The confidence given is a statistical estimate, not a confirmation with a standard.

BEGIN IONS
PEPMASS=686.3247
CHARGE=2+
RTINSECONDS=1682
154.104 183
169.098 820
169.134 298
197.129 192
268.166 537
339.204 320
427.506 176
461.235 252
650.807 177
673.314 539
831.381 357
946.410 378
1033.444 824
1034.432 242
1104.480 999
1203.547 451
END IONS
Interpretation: APVASDASPDDQAK - 0.99
PTMs: none
Elemental formula: C56H90N16O24
Calculated monoisotopic mass: 1370.6314 Da
Explained intensity: 91%
Cleavages seen: 8 of 13
Assignments:
1104.480  y11
1033.444  y10
169.098  b2
673.314  y6
268.166  b3
1203.547  y12
946.410  y9
831.381  y8
339.204  b4
169.134  int(PV-CO)
461.235  y4
197.129  int(PV)
650.807  y13²⁺

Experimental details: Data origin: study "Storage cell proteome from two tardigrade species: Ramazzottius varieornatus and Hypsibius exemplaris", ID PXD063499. The study's record names Ramazzottius varieornatus and Hypsibius exemplaris. Sample conditions: material: storage cells; treatment: starved 48 h. Enzymatic digestion was performed using trypsin. Fragmentation: HCD; instrument: Orbitrap Exploris 480.